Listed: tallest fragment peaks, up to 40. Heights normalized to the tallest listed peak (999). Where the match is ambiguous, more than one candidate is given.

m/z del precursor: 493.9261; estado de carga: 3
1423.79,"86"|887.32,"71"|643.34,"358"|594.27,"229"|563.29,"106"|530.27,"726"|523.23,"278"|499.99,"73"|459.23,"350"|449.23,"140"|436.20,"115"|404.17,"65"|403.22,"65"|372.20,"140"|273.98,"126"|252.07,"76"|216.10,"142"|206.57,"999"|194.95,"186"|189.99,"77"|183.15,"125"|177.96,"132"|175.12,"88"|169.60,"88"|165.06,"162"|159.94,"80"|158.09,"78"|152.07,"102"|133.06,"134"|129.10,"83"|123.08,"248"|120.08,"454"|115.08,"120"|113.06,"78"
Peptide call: FSTNLPIIASGGM[+15.9949]R
Conf.: fairly confident
Alternative assignments: nothing close
Chemical formula: C64H106N18O20S
Theoretical neutral mass: 1478.7551 Da
Mass error: +0.9 ppm
Intensity explained: 42%
Neutral mass: 1478.756 Da
Stretches of unproven order: F1-L5, P6-I8, G11-M13
Assignments: 120.08 = imm F | 158.09 = y1-NH3+ | 175.12 = y1+ | 216.10 = internal ASG | 372.20 = y4-CH4SO+ | 436.20 = y4+ | 459.23 = y5-CH4SO+ | 523.23 = y5+ | 530.27 = y6-CH4SO+ | 563.29 = b5+ | 594.27 = y6+

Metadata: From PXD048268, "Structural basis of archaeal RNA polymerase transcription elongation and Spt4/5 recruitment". organism=Pyrococcus furiosus. Sample details: strain: HisOnly; material: His-tag affinity eluate from cell lysate; genotype: plasmid expressing 6xHis-tag only; treatment: pulldown bait: His-tag only (control); time: 12 hours growth; medium: half-strength SME with yeast extract, peptone, pyruvate; setting: 95 °C, anaerobic. Enzymatic digestion was performed using trypsin. For these measurements the instrument was Q Exactive HF.